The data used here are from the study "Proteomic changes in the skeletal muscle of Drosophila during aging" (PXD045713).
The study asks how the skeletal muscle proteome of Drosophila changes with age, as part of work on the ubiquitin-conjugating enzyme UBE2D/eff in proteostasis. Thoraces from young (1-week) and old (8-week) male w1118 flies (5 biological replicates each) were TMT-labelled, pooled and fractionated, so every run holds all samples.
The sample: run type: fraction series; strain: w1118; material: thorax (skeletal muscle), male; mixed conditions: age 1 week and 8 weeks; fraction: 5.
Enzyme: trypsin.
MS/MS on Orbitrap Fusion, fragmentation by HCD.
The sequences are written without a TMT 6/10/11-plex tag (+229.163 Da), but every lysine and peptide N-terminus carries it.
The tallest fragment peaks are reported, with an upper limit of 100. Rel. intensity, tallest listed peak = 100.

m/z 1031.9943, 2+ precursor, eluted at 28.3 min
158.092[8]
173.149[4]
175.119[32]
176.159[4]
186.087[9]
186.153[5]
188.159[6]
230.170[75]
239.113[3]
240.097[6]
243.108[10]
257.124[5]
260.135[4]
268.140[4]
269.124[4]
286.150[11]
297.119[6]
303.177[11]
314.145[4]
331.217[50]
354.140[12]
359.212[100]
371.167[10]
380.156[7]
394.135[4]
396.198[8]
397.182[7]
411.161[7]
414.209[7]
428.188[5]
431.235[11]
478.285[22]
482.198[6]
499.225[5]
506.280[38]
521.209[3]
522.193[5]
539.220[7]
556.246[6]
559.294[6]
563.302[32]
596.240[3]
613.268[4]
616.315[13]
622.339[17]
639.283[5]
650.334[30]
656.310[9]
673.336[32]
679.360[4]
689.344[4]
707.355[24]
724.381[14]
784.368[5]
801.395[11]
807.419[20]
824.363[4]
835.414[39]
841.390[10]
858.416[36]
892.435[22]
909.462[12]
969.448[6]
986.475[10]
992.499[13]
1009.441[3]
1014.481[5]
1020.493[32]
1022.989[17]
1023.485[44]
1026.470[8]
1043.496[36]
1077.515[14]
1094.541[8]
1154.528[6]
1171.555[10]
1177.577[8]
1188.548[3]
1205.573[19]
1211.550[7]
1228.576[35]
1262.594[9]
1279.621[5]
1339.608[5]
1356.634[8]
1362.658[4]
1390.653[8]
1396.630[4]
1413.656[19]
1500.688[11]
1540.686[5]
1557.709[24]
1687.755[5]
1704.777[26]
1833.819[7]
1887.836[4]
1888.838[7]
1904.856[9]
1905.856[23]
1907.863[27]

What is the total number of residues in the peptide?
Residues: 18.

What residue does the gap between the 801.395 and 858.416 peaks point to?
The gap amounts to 57.021; the matching residue is glycine (G) at residue mass 57.021.

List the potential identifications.
EFGSGQGQGQGQGGQQQR
Posterior probability: 0.99

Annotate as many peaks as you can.
175.12 [y1], 303.18 [y2], 431.24 [y3], 559.29 [y4], 616.32 [y5], 673.34 [y6], 801.40 [y7], 858.42 [y8], 986.48 [y9], 1043.50 [y10], 1171.56 [y11], 1228.58 [y12], 1356.63 [y13], 1413.66 [y14], 1500.69 [y15], 1557.71 [y16], 1704.78 [y17], 359.21 [b1], 506.28 [b2], 563.30 [b3], 650.33 [b4], 707.36 [b5], 835.41 [b6], 892.44 [b7], 1020.49 [b8], 1077.52 [b9], 1205.57 [b10], 1262.59 [b11], 1390.65 [b12], 158.09 [y1-NH3], 286.15 [y2-NH3], 414.21 [y3-NH3], 656.31 [y6-NH3], 784.37 [y7-NH3], 841.39 [y8-NH3], 969.45 [y9-NH3], 1026.47 [y10-NH3], 1154.53 [y11-NH3], 1211.55 [y12-NH3], 1339.61 [y13-NH3], 1396.63 [y14-NH3], 1540.69 [y16-NH3], 1687.76 [y17-NH3], 689.34 [b5-H2O], 1188.55 [b10-NH3], 331.22 [a1], 478.29 [a2], 622.34 [a4], 679.36 [a5], 807.42 [a6], 992.50 [a8], 1177.58 [a10], 1362.66 [a12], 1022.99 [prec-H2O^2+], 1023.49 [prec-NH3^2+], 186.09 [internal-GQ], 243.11 [internal-GQG], 257.12 [internal-QQ], 314.15 [internal-QGQ], 371.17 [internal-GQGQ], 230.17 [cleaved tag]

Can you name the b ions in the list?
b1, b2, b3, b4, b5, b6, b7, b8, b9, b10, b11 and b12.

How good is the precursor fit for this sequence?
The deviation from the calculated m/z of 1031.9962 is -1.9 ppm.

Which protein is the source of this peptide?
LD07162p (vig, Q9V426), residues 136 to 153.